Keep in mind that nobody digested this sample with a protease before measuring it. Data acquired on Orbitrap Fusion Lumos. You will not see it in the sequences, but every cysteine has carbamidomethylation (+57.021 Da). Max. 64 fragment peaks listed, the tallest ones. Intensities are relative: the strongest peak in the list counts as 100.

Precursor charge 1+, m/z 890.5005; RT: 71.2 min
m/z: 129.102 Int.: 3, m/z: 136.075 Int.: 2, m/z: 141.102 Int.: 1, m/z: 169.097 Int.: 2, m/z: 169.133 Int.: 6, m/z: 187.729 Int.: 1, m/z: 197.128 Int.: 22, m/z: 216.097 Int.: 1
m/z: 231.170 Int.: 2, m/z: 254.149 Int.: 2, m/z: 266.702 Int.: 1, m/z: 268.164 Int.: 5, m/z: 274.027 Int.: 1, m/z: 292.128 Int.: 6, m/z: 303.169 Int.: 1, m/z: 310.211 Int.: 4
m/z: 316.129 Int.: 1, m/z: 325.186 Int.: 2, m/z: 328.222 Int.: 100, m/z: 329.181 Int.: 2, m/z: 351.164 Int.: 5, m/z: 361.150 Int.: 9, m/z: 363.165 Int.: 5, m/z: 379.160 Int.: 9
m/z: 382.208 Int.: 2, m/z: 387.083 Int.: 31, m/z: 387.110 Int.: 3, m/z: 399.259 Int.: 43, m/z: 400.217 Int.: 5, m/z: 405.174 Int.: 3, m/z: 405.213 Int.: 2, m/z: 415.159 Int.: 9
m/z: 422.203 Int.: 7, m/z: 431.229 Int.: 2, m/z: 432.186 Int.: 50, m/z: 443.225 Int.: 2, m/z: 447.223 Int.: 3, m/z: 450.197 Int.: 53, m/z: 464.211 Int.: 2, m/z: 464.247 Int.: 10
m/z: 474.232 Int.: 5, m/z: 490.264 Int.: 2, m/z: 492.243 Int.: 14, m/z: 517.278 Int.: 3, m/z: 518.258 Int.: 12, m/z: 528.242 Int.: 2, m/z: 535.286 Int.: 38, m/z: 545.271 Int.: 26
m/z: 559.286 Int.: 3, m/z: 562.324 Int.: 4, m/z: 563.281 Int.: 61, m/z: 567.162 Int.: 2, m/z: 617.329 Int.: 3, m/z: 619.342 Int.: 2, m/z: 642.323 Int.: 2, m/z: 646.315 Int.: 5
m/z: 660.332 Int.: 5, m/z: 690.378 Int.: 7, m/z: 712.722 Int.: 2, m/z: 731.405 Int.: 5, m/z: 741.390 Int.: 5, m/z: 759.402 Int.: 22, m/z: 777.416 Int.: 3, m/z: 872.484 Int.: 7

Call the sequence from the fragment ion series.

With a charge of 1+, the precursor at m/z 890.5005 amounts to 889.493 Da as a neutral molecule.

With water plus a proton (19.018) as the starting point, the y ladder from the C-terminus reads:
y2 231.170: +212.152 = perhaps L/I + V (order unknown)
y3 328.222: +97.052 = P
y4 399.259: +71.037 = A
y5 562.324: +163.065 = Y
y6 619.342: +57.018 = G
y7 690.378: +71.036 = A
y8 777.416: +87.038 = S
From the last y ion up to MH+: 113.08 = L/I

The b ions, taken from the N-terminus, build up from a proton (1.007):
b(n) 329.181: +328.174 = a gap, left open
b(n) 492.243: +163.062 = Y
b(n) 563.281: +71.038 = A
b(n) 660.332: +97.051 = P
b(n) 759.402: +99.070 = V
The last b ion falls 113.09 short of MH+ minus water, which corresponds to L/I

Peptide: ISAGYAPVL | calculated mass: 889.491 Da. Telling L from I takes more than these masses.

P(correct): 99%
Ion assignments: 231.170 = y2, 328.222 = y3, 399.259 = y4, 562.324 = y5, 619.342 = y6, 690.378 = y7, 777.416 = y8, 329.181 = b4, 492.243 = b5, 563.281 = b6, 660.332 = b7, 759.402 = b8, 310.211 = y3-H2O, 474.232 = b5-H2O, 545.271 = b6-H2O, 642.323 = b7-H2O, 741.390 = b8-H2O, 464.247 = a5, 535.286 = a6, 731.405 = a8, 872.484 = p-H2O, 141.102 = int AP-CO, 169.097 = int AP, 169.133 = int PV-CO, 197.128 = int PV, 216.097 = int SAG, 268.164 = int APV, 292.128 = int AGY, 363.165 = int AGYA, 379.160 = int SAGY, 431.229 = int YAPV, 136.075 = imm(Y)